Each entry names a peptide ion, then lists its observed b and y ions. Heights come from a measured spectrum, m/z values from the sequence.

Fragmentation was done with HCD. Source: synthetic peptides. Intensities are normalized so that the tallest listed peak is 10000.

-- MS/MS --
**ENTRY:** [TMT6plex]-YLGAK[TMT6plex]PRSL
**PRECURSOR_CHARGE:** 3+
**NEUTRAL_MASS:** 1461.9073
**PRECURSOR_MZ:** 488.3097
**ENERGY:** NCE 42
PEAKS
    496.321 10000 [b5++]
    393.234 5298 [b1]
    563.339 3000 [b3]
    472.288 2600 [y4]
    479.306 2600 [y7++]
    535.848 2200 [y8++]
    634.376 1801 [b4]
    506.318 1700 [b2]
    957.604 1200 [y7]
    132.102 900 [y1]
    219.134 900 [y2]
    1070.688 700 [y8]
    544.847 600 [b6++]
    415.276 300 [y5++]
    375.235 200 [y3]
    829.546 200 [y5]
    900.583 200 [y6]

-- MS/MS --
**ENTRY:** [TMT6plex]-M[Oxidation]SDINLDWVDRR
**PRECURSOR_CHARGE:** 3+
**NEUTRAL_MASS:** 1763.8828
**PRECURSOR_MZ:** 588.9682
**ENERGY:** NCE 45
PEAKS
    175.119 10000 [y1]
    166.114 8599 [y2++]
    366.201 5098 [y5++]
    331.220 3101 [y2]
    579.265 2400 [b3]
    593.820 1200 [y9++]
    651.333 700 [y10++]
    377.206 600 [b1]
    446.247 500 [y3]
    692.349 500 [b4]
    273.161 400 [y4++]
    731.395 400 [y5]
    806.392 400 [b5]
    223.627 300 [y3++]
    423.714 300 [y6++]
    464.238 300 [b2]
    480.257 300 [y7++]
    545.315 300 [y4]
    694.849 300 [y11++]
    537.278 200 [y8++]
    846.422 200 [y6]

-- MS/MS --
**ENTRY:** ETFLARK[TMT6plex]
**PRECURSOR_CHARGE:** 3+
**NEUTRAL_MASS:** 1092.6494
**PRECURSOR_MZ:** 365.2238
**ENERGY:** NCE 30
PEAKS
    358.753 10000 [y4++]
    432.287 7798 [y5++]
    302.211 7300 [y3++]
    376.276 2000 [y1]
    482.811 1200 [y6++]
    266.692 900 [y2++]

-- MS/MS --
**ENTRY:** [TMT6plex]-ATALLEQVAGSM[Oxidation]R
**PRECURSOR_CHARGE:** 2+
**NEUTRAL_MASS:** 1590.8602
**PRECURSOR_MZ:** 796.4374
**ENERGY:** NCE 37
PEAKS
    586.376 10000 [b4]
    301.207 7500 [b1]
    699.460 7002 [b5]
    473.292 6899 [b3]
    828.503 6001 [b6]
    175.119 5000 [y1]
    402.255 4800 [b2]
    956.561 4600 [b7]
    1055.630 4099 [b8]
    1183.688 700 [b10]
    1270.720 400 [b11]
    466.208 300 [y4]
    537.245 300 [y5]
    893.415 300 [y8]
    1006.499 300 [y9]
    322.154 200 [y2]
    636.313 200 [y6]
    1119.583 200 [y10]
    1190.620 200 [y11]
    1291.667 200 [y12]
    409.186 100 [y3]
    1417.756 100 [b12]

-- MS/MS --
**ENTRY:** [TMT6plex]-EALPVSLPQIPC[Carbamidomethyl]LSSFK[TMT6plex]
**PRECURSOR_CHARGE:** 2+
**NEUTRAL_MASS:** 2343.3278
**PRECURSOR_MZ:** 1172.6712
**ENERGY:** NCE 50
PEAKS
    359.213 10000 [b1]
    430.250 9199 [b2]
    543.334 5098 [b3]
    376.276 1000 [y1]
    640.387 700 [b4]
    739.455 700 [b5]
    523.344 500 [y2]
    697.408 500 [y4]
    610.376 400 [y3]
    826.487 400 [b6]
    1067.576 400 [y7]
    810.492 200 [y5]
    970.523 100 [y6]

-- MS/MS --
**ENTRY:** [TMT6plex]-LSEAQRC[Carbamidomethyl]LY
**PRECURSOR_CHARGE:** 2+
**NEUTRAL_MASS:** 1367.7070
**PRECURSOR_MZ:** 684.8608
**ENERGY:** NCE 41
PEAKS
    559.329 10000 [b3]
    630.366 7500 [b4]
    758.425 3701 [b5]
    343.254 3401 [b1]
    810.393 3201 [y6]
    1026.467 3101 [y8]
    430.286 2700 [b2]
    457.766 2600 [b6++]
    611.297 1300 [y4]
    939.435 900 [y7]
    182.081 800 [y1]
    537.782 800 [b7++]
    295.165 500 [y2]
    455.196 500 [y3]
    739.356 500 [y5]
    914.526 300 [b6]